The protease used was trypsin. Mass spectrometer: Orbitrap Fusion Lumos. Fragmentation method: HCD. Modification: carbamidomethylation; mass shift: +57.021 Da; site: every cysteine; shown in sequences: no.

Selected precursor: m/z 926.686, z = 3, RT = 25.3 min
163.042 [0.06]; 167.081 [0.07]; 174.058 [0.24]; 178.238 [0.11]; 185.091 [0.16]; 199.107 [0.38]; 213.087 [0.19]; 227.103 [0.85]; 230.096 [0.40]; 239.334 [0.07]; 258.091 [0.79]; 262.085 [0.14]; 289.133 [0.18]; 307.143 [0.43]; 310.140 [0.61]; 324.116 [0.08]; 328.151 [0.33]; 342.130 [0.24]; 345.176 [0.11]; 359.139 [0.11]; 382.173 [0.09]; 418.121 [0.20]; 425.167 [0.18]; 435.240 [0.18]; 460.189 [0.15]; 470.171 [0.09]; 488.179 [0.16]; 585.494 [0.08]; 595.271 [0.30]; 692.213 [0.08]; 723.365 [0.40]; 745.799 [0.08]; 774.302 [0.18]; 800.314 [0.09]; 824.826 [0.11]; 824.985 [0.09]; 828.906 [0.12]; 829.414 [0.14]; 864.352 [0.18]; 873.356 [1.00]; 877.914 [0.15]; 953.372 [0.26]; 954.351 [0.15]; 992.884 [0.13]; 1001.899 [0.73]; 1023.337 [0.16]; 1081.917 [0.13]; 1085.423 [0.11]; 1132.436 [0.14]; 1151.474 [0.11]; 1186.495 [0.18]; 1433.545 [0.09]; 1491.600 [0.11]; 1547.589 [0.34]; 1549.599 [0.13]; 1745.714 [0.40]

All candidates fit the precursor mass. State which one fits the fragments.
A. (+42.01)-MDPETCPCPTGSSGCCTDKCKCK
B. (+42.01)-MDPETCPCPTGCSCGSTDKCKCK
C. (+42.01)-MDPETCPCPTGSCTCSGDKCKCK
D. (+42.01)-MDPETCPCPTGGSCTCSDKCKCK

D, peptide (+42.01)-MDPETCPCPTGGSCTCSDKCKCK.

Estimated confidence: almost certain, 99%
Labelled peaks: [(873.356, "y15(2+)"), (227.103, "internal-PE"), (258.091, "internal-CP"), (1001.899, "y17(2+)"), (310.140, "internal-PET-H2O"), (307.143, "y2"), (723.365, "y5"), (230.096, "internal-CP-CO"), (1745.714, "y15"), (199.107, "internal-PT"), (1547.589, "y13"), (328.151, "internal-PET"), (595.271, "y4"), (953.372, "y16(2+)"), (342.130, "internal-DPE"), (174.058, "b1"), (418.121, "internal-CPC"), (213.087, "internal-DP"), (864.352, "y15-H2O(2+)"), (774.302, "y13(2+)"), (289.133, "y2-H2O"), (1186.495, "y9"), (435.240, "y3"), (488.179, "internal-PETC"), (185.091, "internal-DP-CO"), (1132.436, "y19(2+)"), (262.085, "internal-TC"), (1081.917, "y18(2+)"), (992.884, "y17-H2O(2+)"), (359.139, "internal-TCP"), (824.826, "y14(2+)"), (1433.545, "y11"), (745.799, "y12(2+)"), (324.116, "internal-DPE-H2O")]